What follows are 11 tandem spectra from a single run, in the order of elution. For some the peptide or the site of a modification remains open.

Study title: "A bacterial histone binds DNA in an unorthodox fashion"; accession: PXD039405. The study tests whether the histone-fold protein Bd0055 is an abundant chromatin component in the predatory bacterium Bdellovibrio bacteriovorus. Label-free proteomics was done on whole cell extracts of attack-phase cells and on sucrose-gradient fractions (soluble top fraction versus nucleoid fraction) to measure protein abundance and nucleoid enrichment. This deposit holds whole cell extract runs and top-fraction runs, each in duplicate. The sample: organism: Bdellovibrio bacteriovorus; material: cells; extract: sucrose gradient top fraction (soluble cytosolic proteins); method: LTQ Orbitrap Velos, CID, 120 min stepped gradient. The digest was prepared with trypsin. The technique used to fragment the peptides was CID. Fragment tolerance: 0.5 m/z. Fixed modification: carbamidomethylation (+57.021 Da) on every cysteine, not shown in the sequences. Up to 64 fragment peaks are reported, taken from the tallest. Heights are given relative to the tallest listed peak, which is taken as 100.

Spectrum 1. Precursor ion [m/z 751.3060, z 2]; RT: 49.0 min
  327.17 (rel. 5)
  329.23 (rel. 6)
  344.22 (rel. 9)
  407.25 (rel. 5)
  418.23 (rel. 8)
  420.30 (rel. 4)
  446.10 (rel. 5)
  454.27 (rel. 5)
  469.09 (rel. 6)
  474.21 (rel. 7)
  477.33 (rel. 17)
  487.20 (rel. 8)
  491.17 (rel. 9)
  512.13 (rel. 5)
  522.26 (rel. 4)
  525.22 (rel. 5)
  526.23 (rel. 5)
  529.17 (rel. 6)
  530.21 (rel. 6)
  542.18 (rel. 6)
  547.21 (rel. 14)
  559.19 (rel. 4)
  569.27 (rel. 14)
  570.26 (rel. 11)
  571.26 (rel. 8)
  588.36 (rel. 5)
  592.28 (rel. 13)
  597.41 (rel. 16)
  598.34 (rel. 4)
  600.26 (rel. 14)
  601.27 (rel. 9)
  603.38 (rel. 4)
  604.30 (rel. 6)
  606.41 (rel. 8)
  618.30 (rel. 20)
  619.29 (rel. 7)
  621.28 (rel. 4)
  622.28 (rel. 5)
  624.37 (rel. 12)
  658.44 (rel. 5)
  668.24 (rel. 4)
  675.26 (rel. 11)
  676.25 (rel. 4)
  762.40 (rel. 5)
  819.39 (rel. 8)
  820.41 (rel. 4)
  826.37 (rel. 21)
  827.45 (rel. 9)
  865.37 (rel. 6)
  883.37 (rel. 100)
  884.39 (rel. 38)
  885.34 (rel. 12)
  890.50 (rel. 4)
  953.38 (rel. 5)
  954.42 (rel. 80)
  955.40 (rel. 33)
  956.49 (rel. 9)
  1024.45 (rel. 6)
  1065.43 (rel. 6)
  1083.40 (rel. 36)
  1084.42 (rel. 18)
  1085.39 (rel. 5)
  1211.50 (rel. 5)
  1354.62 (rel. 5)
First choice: MSAQEAGSM[+15.9949]DGCLK with an M+1 precursor (0.99)
Monoisotopic mass: 1499.6055 Da; Cleavages seen: 10 of 13; Protein match: 3-deoxy-manno-octulosonate cytidylyltransferase (kdsB, Q6MPP1); Measured neutral mass: 1500.597 Da (M+1 peak)
Explained peaks:
b4 418.23
y3 420.30
y4 477.33
b5-H2O 529.17
b5 547.21
y5 592.28
y11-H2O²⁺ 597.41
b6-H2O 600.26
y11²⁺ 606.41
b6 618.30
b6+i 619.29
b7 675.26
b7+i 676.25
b8 762.40
y7 826.37
y7+i 827.45
y8-H2O 865.37
y8 883.37
y8+i 884.39
y9 954.42
y9+i 955.40
b10 1024.45
y10-H2O 1065.43
y10 1083.40
y10+i 1084.42
y11 1211.50
b13 1354.62

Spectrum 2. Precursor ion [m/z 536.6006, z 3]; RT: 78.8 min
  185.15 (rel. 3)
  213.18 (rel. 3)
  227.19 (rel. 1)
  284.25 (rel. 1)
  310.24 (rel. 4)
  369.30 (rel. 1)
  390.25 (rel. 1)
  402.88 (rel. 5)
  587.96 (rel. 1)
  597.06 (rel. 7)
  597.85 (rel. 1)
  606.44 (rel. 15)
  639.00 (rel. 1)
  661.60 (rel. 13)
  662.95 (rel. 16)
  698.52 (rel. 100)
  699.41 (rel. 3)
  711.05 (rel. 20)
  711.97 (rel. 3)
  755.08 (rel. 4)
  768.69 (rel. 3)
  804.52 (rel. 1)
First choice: VIAIEYDPN[+0.9840]RTCR (0.85)
Monoisotopic mass: 1606.7773 Da; Cleavages seen: 4 of 12; Protein match: Large ribosomal subunit protein uL2 (rplB, Q6MJ17); Measured neutral mass: 1606.780 Da
Explained peaks:
a2 185.15
b2 213.18
b3 284.25
y9²⁺ 606.44
y10²⁺ 662.95
y11²⁺ 698.52
y12²⁺ 755.08

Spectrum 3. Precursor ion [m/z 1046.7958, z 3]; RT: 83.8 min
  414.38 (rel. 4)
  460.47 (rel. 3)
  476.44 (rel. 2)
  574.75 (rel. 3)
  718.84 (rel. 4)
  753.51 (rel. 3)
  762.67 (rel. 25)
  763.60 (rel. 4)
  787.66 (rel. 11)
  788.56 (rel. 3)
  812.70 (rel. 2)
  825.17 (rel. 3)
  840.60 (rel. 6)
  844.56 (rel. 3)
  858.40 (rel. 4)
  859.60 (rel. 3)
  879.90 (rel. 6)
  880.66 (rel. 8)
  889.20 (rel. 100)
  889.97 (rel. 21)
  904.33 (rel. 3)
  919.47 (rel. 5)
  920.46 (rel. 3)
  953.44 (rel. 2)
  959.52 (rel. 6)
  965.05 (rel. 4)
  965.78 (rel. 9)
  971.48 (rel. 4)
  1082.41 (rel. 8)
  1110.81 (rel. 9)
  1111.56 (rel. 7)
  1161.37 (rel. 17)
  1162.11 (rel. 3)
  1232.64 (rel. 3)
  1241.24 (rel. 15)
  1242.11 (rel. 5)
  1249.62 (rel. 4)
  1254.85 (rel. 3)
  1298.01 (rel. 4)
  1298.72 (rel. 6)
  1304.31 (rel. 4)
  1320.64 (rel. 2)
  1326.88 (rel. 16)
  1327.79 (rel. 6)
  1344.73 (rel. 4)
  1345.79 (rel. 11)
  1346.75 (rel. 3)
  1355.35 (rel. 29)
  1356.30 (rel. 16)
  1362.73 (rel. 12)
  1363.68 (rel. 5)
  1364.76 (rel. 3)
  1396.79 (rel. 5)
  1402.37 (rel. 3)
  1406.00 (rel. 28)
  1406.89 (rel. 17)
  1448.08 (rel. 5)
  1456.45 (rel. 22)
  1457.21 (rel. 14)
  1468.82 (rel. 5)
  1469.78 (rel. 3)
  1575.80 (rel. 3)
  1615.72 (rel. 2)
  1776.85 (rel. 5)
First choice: NLTTGGNCTGASDIPGVSQCGGDSEVERN[+0.9840]GK (0.90)
Monoisotopic mass: 3137.3626 Da; Cleavages seen: 14 of 30; Protein match: Outer membrane protein beta-barrel domain-containing protein (B9G79_03465, A0A1Z3ND37); Measured neutral mass: 3137.366 Da
Explained peaks:
y11²⁺ 574.75
y13²⁺ 718.84
y14²⁺ 762.67
y16²⁺ 840.60
y17²⁺ 889.20
y21²⁺ 1082.41
y22²⁺ or b23²⁺ 1110.81
y23²⁺ 1161.37
y24²⁺ 1241.24
b13 1249.62
y25²⁺ 1298.01
y26²⁺ 1326.88
b14-H2O 1344.73
y27²⁺ 1355.35
b14 1362.73
b14+i 1363.68
y28²⁺ 1406.00
y29²⁺ 1456.45
b17 1615.72
y17 1776.85

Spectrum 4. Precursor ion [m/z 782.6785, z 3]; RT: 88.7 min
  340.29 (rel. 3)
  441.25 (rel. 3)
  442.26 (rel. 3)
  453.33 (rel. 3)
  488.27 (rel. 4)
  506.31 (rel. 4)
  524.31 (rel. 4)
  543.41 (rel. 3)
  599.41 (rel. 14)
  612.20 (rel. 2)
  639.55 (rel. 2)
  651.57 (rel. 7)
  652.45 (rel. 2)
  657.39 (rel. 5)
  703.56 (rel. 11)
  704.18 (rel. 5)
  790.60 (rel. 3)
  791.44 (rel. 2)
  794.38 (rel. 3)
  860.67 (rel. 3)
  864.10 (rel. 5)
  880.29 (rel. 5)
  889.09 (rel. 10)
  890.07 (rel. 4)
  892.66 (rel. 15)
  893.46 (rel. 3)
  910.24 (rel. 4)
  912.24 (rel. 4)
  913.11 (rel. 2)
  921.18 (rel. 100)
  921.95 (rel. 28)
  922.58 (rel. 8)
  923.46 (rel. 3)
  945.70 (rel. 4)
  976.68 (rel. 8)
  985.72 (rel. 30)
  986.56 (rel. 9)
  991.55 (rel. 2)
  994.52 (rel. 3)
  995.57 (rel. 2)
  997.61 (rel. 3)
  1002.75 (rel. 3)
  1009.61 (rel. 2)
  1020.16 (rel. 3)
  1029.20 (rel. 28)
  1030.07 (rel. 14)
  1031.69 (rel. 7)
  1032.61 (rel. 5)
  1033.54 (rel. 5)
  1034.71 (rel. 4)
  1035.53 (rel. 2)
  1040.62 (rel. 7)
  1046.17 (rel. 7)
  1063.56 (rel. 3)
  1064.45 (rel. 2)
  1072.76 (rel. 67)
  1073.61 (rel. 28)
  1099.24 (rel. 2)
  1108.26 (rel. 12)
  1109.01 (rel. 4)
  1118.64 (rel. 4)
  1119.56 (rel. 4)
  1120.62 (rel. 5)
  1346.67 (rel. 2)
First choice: MASSEGGM[+15.9949]DIEEVAEHNPDAIK (0.99)
Monoisotopic mass: 2345.0151 Da; Cleavages seen: 11 of 21; Protein match: Succinate--CoA ligase [ADP-forming] subunit beta (sucC, Q6MGW1); Measured neutral mass: 2345.014 Da
Explained peaks:
b5-H2O 488.27
b5 506.31
y5 543.41
y6 657.39
b14-H2O²⁺ 703.56
y14²⁺ 790.60
y7 794.38
y16²⁺ 892.66
y17²⁺ 921.18
y18²⁺ 985.72
y9 994.52
y19²⁺ 1029.20
y20²⁺ 1072.76
y21²⁺ 1108.26

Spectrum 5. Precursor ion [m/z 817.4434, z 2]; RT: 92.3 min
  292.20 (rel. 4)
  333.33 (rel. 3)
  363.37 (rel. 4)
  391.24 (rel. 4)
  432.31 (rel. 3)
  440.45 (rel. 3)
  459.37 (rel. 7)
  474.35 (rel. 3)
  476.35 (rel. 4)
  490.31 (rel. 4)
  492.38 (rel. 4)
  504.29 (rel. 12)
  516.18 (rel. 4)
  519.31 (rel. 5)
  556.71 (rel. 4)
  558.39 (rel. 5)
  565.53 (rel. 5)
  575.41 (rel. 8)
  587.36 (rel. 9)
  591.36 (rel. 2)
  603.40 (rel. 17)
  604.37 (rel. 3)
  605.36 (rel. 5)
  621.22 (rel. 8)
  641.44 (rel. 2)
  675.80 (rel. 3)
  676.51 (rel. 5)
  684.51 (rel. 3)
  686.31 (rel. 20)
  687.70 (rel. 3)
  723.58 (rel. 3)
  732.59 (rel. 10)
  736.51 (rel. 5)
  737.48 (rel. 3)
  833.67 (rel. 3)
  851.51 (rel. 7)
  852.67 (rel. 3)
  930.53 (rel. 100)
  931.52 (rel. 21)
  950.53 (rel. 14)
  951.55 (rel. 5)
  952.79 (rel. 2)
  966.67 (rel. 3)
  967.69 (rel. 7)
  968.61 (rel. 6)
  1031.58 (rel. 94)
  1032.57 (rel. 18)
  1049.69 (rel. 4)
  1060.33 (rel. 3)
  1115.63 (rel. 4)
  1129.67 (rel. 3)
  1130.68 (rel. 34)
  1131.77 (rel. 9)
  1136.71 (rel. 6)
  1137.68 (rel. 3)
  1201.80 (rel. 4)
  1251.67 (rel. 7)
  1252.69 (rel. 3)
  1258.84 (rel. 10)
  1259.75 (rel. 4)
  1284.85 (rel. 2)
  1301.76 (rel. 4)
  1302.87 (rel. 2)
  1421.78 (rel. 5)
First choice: VIYGAVTPTNVSVGEK (0.99)
Monoisotopic mass: 1632.8723 Da; Cleavages seen: 10 of 15; Protein match: Large ribosomal subunit protein bL25 (rplY, Q6MJR4); Measured neutral mass: 1632.872 Da
Explained peaks:
y3 333.33
y4 432.31
a5 476.35
b5 504.29
y5 519.31
a6 575.41
b6 603.40
b6+i 604.37
a7 676.51
b7-H2O 686.31
y7 732.59
y9 930.53
y9+i 931.52
y10 1031.58
y10+i 1032.57
b11 1115.63
y11 1130.68
y11+i 1131.77
y12 1201.80
y13 1258.84
y13+i 1259.75
b13 1301.76
b13+i 1302.87
y14 1421.78

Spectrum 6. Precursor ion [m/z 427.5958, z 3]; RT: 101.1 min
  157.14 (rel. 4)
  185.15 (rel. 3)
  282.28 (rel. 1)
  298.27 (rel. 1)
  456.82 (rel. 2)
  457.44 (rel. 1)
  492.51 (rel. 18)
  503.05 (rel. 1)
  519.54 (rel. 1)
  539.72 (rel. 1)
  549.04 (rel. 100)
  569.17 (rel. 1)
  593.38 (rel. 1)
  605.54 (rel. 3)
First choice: ALLASHALFPIK (0.90)
Monoisotopic mass: 1279.7652 Da; Cleavages seen: 5 of 11; Measured neutral mass: 1279.766 Da
Explained peaks:
a2 157.14
b2 185.15
y8²⁺ 456.82
y9²⁺ 492.51
y10²⁺ 549.04
b6 593.38
y11²⁺ 605.54

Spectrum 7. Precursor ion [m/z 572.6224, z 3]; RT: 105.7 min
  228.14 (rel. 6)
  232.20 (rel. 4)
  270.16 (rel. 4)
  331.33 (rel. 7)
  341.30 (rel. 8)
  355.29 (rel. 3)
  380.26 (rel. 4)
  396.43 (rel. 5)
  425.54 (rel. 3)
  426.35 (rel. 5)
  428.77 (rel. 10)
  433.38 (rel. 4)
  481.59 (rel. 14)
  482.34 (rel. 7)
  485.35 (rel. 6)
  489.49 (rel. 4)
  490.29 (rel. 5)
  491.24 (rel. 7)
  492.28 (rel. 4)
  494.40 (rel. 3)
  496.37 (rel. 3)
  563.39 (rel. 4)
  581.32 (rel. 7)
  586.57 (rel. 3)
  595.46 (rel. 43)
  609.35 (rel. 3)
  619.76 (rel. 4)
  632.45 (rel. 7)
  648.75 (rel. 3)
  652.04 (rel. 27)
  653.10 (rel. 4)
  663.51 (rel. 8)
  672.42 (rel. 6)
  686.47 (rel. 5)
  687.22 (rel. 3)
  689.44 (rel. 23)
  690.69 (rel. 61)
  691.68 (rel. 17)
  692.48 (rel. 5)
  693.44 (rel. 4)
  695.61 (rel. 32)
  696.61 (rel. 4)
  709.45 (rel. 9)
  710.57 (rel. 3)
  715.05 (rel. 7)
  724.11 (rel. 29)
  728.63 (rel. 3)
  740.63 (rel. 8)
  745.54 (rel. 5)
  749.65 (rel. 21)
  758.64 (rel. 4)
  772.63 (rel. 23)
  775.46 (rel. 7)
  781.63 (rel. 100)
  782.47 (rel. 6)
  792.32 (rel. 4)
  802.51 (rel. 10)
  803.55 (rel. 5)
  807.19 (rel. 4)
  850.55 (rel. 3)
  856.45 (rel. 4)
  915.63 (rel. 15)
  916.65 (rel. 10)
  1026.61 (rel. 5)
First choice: GPN[+0.9840]GSLYGLM[+15.9949]QLHVGR (0.98)
Monoisotopic mass: 1714.8461 Da; Cleavages seen: 12 of 15; Protein match: Transglycosylase SLT domain-containing protein (B9G79_12635, A0A1Z3NDI1); Measured neutral mass: 1714.845 Da
Explained peaks:
y2 232.20
b3 270.16
y3 331.33
y7²⁺ 428.77
y8²⁺ 485.35
y5 581.32
y10²⁺ 595.46
y11²⁺ 652.04
b7-H2O 672.42
y12²⁺ 695.61
y6 709.45
y6+i 710.57
y13²⁺ 724.11
y14-H2O²⁺ 772.63
y14²⁺ 781.63
y7 856.45
y9 1026.61

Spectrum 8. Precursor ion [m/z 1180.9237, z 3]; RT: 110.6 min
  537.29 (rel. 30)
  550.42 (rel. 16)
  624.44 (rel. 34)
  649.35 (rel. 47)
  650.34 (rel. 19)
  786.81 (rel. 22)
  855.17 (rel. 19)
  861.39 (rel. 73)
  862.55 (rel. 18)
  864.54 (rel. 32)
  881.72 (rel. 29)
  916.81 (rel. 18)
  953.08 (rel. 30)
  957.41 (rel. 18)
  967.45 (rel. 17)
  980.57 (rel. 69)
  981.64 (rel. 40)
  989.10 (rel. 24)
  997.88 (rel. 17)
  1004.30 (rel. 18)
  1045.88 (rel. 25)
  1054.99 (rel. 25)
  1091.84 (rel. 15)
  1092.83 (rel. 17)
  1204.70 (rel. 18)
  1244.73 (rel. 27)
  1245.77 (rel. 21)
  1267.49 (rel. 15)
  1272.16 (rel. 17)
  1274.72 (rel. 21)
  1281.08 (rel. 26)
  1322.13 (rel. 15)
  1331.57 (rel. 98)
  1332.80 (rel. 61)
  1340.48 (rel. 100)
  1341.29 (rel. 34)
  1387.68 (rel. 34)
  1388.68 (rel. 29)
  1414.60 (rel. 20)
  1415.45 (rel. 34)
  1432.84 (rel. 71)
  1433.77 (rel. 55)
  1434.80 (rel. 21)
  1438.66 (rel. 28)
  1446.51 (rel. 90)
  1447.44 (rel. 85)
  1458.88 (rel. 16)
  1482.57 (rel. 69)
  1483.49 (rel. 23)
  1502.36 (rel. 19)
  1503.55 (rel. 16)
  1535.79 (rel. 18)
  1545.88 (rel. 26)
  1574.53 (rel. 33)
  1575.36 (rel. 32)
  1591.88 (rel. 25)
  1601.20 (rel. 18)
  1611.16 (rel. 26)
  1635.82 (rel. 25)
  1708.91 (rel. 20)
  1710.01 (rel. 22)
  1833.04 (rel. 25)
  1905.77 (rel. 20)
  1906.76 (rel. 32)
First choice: AIHAGQAPDPSTGAIM[+15.9949]TPVYLTSTYVQESPGVHK with an M+1 precursor (0.85)
Monoisotopic mass: 3538.7402 Da; Cleavages seen: 14 of 33; Protein match: Cystathionine gamma-synthase (B9G79_00685, A0A1Z3ND33); Measured neutral mass: 3539.749 Da (M+1 peak)
Explained peaks:
y5 537.29
y6 624.44
b7 649.35
b7+i 650.34
y15²⁺ 855.17
b9 861.39
b9+i 862.55
b19²⁺ 916.81
y17²⁺ 953.08
y9 980.57
y9+i 981.64
b20-H2O²⁺ 989.10
b20²⁺ 997.88
b21²⁺ 1054.99
y11 1244.73
y11+i 1245.77
b14 1274.72
b25²⁺ 1281.08
y12 1331.57
y25²⁺ 1340.48
b15 1387.68
b15+i 1388.68
y13-H2O 1414.60
y13 1432.84
y13+i 1433.77
y27²⁺ 1446.51
b28²⁺ 1458.88
b29²⁺ 1502.36
y14 or y29²⁺ 1545.88
y30²⁺ 1574.53
b17 1635.82
y15 1708.91
y15+i 1710.01

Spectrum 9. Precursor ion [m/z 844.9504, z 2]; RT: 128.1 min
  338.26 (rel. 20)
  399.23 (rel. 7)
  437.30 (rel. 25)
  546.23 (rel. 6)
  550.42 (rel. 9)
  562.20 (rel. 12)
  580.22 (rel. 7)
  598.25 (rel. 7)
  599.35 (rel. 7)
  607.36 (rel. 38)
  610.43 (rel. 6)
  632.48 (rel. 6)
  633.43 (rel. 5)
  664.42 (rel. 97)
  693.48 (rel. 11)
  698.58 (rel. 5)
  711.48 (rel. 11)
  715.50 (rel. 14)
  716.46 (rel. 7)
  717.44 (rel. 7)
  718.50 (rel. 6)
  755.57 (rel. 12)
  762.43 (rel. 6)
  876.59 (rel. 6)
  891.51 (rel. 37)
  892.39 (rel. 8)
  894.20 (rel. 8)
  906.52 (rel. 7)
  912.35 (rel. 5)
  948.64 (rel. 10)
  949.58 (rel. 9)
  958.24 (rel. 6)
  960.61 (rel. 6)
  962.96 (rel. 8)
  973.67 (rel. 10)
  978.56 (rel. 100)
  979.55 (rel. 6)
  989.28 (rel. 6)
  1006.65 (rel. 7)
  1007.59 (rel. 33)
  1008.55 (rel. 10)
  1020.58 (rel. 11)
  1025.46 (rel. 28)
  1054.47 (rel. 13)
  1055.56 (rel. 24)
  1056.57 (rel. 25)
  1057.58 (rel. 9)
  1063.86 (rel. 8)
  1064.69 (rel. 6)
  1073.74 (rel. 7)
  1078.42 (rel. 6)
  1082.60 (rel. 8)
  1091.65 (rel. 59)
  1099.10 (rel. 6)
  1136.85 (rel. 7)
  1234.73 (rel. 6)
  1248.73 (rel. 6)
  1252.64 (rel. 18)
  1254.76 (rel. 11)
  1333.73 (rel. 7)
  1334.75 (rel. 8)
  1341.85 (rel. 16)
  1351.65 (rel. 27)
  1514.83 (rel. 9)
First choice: Q[+0.9840]AFSYLSNLGGLVYR (0.90)
Monoisotopic mass: 1687.8570 Da; Cleavages seen: 12 of 14; Protein match: Ribonuclease H (rnhA, A0A150WSM5); Measured neutral mass: 1687.886 Da
Explained peaks:
y2 338.26
y3 437.30
y4 550.42
b5-H2O 580.22
b5 598.25
y5 607.36
y6 664.42
b6-H2O 693.48
b6 711.48
y8 891.51
y8+i 892.39
b8 912.35
y9-H2O 960.61
y9 978.56
y9+i 979.55
b9-H2O 1007.59
b9-H2O+i 1008.55
b9 1025.46
y10-H2O 1073.74
b10 1082.60
y10 1091.65
b12-H2O 1234.73
b12 1252.64
y11 1254.76
b13-H2O 1333.73
b13-NH3 1334.75
y12 1341.85
b13 1351.65
b14 1514.83

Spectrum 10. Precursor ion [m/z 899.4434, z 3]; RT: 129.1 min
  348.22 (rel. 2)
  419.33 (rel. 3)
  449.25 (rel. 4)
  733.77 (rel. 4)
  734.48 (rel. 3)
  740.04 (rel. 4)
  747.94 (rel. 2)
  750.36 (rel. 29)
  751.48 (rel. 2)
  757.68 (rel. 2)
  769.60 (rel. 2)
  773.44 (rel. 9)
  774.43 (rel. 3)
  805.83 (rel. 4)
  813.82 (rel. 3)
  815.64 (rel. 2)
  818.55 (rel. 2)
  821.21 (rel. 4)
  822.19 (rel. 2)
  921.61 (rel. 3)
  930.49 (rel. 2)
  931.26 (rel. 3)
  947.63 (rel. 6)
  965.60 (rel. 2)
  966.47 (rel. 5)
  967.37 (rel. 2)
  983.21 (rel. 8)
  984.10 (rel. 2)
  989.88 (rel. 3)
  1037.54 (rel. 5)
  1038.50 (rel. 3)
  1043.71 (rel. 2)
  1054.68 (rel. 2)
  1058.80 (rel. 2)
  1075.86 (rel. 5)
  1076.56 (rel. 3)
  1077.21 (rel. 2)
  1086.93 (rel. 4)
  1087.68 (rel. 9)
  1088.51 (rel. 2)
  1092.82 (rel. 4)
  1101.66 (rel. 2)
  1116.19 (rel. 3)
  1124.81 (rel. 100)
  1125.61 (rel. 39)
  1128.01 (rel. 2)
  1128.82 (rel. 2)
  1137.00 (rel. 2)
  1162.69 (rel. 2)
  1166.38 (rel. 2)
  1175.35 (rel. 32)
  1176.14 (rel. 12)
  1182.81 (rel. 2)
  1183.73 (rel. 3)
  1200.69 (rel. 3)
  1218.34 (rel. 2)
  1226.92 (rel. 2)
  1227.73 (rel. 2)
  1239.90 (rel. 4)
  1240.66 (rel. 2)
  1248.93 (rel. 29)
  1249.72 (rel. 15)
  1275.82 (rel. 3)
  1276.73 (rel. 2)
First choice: SLFTPWALWQHEYAEPM[+15.9949]AFEVK (0.90)
Monoisotopic mass: 2695.2781 Da; Cleavages seen: 12 of 21; Protein match: diphosphomevalonate decarboxylase (B9G79_10745, A0A1Z3N960); Measured neutral mass: 2695.308 Da
Explained peaks:
b3 348.22
b4 449.25
y12²⁺ 733.77
y18³⁺ 750.36
b15²⁺ 930.49
y15²⁺ 947.63
y8 966.47
y8+i 967.37
y16²⁺ 983.21
y9 1037.54
y9+i 1038.50
b18²⁺ 1087.68
y18²⁺ 1124.81
y19²⁺ 1175.35
y10 1200.69
y20²⁺ 1248.93
b21²⁺ 1275.82

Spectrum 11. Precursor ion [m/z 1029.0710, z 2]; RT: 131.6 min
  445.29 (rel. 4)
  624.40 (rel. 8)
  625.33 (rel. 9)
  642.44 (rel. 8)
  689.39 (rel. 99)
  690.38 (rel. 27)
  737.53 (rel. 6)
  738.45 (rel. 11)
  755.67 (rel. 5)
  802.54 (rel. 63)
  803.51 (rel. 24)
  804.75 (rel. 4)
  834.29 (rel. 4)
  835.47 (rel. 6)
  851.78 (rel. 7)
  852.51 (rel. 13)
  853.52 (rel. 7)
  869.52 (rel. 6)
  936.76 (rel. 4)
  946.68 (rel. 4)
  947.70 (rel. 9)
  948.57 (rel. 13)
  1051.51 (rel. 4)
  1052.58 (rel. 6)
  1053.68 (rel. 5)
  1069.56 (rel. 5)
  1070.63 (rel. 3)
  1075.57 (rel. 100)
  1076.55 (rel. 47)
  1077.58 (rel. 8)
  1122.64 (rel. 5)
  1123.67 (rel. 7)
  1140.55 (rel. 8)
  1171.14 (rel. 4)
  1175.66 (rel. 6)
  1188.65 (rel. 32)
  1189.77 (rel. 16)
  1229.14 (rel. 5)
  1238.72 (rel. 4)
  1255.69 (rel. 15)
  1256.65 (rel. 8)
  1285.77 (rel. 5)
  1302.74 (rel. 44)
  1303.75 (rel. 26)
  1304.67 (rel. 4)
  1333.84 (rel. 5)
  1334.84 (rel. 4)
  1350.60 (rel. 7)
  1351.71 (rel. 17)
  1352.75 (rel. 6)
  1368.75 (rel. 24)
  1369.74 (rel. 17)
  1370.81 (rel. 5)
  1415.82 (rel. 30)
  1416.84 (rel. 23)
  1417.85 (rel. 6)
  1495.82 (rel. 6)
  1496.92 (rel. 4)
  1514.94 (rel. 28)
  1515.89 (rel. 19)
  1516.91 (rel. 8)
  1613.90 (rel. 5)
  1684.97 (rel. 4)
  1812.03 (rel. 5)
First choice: LN[+0.9840]NTVVLNISADLPFAQAR (0.50); LNN[+0.9840]TVVLNISADLPFAQAR (0.40)
Protein match: Thiol peroxidase (tpx, A0A150WKI4); Measured neutral mass: 2056.127 Da
Explained peaks (first sequence):
y4 445.29
b6-H2O 624.40
b6-NH3 625.33
b6 642.44
y6 689.39
y6+i 690.38
b7-H2O 737.53
b7-NH3 738.45
y7 802.54
y7+i 803.51
b8-NH3 852.51
b8-NH3+i 853.52
b8 869.52
b10-H2O 1051.51
b10-NH3 1052.58
b10 1069.56
b10+i 1070.63
y10 1075.57
y10+i 1076.55
b11-H2O 1122.64
b11-NH3 1123.67
b11 1140.55
y11 1188.65
y11+i 1189.77
b12-NH3 1238.72
b12 1255.69
b12+i 1256.65
y12-NH3 1285.77
y12 1302.74
y12+i 1303.75
b13-NH3 1351.71
b13-NH3+i 1352.75
b13 1368.75
b13+i 1369.74
y13 1415.82
y13+i 1416.84
y14 1514.94
y14+i 1515.89
y15 1613.90